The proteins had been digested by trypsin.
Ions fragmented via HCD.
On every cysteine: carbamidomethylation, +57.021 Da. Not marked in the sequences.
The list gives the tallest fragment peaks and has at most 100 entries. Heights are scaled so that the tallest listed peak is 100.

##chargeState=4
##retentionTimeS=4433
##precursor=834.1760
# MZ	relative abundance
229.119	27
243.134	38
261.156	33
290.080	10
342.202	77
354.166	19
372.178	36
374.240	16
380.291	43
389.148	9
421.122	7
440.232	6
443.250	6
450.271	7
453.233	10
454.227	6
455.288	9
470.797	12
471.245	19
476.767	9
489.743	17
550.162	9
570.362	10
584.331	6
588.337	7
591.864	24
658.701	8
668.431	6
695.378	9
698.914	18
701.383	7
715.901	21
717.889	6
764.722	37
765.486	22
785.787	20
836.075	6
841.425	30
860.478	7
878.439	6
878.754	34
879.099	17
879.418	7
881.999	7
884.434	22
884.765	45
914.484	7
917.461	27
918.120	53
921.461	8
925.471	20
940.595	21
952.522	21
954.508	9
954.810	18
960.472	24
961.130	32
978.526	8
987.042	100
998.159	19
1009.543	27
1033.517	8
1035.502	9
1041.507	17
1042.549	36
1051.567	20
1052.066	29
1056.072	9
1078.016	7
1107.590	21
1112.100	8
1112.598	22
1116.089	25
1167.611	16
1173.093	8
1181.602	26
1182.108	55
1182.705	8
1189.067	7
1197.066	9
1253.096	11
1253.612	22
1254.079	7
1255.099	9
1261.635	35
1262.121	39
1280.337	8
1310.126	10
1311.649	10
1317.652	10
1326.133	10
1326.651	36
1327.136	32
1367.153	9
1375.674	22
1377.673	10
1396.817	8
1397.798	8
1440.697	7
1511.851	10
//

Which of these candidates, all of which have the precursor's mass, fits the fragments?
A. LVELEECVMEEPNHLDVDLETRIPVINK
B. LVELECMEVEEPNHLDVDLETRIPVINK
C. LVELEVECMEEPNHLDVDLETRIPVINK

Option C: LVELEVECMEEPNHLDVDLETRIPVINK. Matched b and y ion counts: 23 for A, 22 for B and 25 for C.

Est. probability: 0.98
Interpreted peaks: 261.156 y2 | 374.240 y3 | 570.362 y5 | 940.595 y8 | 470.797 y8(2+) | 591.864 y10(2+) | 1396.817 y12 | 698.914 y12(2+) | 1511.851 y13 | 987.042 y17(2+) | 1051.567 y18(2+) | 701.383 y18(3+) | 1116.089 y19(2+) | 1181.602 y20(2+) | 1261.635 y21(2+) | 841.425 y21(3+) | 884.434 y22(3+) | 1375.674 y23(2+) | 917.461 y23(3+) | 960.472 y24(3+) | 998.159 y25(3+) | 342.202 b3 | 455.288 b4 | 584.331 b5 | 1326.133 b22(2+) | 978.526 y17-17(2+) | 1042.549 y18-18(2+) | 1173.093 y20-17(2+) | 1253.096 y21-17(2+) | 1367.153 y23-17(2+) | 354.166 int ELE-18 | 372.178 int ELE | 389.148 int VEC | 421.122 int ECM | 471.245 int VELE | 550.162 int ECME | 884.765 y22(3+) M+1 | 1052.066 y18(2+) M+1 | 1182.108 y20(2+) M+1